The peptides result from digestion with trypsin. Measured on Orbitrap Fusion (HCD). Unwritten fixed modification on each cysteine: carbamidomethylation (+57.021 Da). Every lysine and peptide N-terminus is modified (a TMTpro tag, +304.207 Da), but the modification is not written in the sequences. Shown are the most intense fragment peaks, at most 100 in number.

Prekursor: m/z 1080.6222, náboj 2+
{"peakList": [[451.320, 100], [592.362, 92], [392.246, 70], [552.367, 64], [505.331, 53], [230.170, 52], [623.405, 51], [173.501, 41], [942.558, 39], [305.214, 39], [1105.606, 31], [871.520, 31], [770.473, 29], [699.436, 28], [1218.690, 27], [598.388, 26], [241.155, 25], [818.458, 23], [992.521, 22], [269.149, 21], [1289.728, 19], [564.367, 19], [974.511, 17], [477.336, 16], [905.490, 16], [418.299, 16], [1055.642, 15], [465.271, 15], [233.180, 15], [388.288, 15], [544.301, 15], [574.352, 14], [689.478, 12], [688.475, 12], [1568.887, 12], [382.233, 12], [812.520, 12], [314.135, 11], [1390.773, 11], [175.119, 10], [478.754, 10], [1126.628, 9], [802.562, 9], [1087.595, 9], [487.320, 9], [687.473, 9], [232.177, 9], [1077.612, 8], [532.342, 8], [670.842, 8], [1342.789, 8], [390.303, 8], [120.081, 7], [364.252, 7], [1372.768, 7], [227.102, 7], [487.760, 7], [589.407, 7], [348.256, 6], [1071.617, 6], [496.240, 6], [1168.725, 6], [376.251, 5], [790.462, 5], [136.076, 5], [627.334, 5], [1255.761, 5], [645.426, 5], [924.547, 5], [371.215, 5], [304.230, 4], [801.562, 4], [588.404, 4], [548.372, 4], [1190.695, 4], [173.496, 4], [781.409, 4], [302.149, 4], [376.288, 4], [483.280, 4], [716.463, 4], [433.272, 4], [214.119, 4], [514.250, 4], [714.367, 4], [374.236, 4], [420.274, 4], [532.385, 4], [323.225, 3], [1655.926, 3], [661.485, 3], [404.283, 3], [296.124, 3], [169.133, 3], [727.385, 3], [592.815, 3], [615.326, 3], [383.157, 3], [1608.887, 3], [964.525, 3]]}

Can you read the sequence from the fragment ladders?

Given a precursor m/z of 1080.6222 and a charge of 2+, the neutral mass equals 2159.230 Da.

Reading from the C-terminal end, the y series starts at water plus a proton (19.018):
y1 451.320: +432.302 = K(+304.21)
y2 552.367: +101.047 = T
y3 623.405: +71.038 = A
y4 770.473: +147.068 = F
y5 871.520: +101.047 = T
y6 942.558: +71.038 = A
y7 1055.642: +113.084 = L/I
y8 1168.725: +113.083 = L/I
y9 1255.761: +87.036 = S
y10 1342.789: +87.028 = S
y12 1568.887: +226.098 = maybe E + P; order not shown
y13 1655.926: +87.039 = S
Interval from the last y ion to the full peptide (MH+): 504.31 = maybe L/I + S, or T + V, after taking off the terminal +304.21; order not shown

b series, read from the N-terminus, starting from a proton (1.007):
b1 392.246: +391.239 = S with the terminal +304.21
b2 505.331: +113.085 = L/I
b3 592.362: +87.031 = S
b5 818.458: +226.096 = maybe E + P; order not shown
b6 905.490: +87.032 = S
b7 992.521: +87.031 = S
b8 1105.606: +113.085 = L/I
b9 1218.690: +113.084 = L/I
b10 1289.728: +71.038 = A
b11 1390.773: +101.045 = T
b13 1608.887: +218.114 = maybe A + F; order not shown
Gap between the last b ion and the whole peptide (MH+, less water): 533.34 = maybe K(+304.21) + T; order not shown

What the steps support is SLS[226.096]SSLLATFATK; they leave the rest open. Each L may be isoleucine.

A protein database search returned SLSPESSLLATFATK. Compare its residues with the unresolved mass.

- PE: calculated 226.095, observed 226.096
Peptide mass: 2159.233 Da (calculated).

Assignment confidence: very strong, 99%
Identified fragments: y1 = 451.320; y2 = 552.367; y3 = 623.405; y4 = 770.473; y5 = 871.520; y6 = 942.558; y7 = 1055.642; y8 = 1168.725; y9 = 1255.761; y10 = 1342.789; y12 = 1568.887; y13 = 1655.926; b1 = 392.246; b2 = 505.331; b3 = 592.362; b5 = 818.458; b6 = 905.490; b7 = 992.521; b8 = 1105.606; b9 = 1218.690; b10 = 1289.728; b11 = 1390.773; b13 = 1608.887; y6-H2O = 924.547; b2-H2O = 487.320; b3-H2O = 574.352; b7-H2O = 974.511; b8-H2O = 1087.595; b11-H2O = 1372.768; a1 = 364.252; a2 = 477.336; a3 = 564.367; a5 = 790.462; a7 = 964.525; a8 = 1077.612; a9 = 1190.695; precursor-H2O(2+) = 1071.617; int PE = 227.102; int SPE-H2O = 296.124; int SPE = 314.135; int PESSL = 514.250; int PESSLL = 627.334; imm. F = 120.081; intact tag = 305.214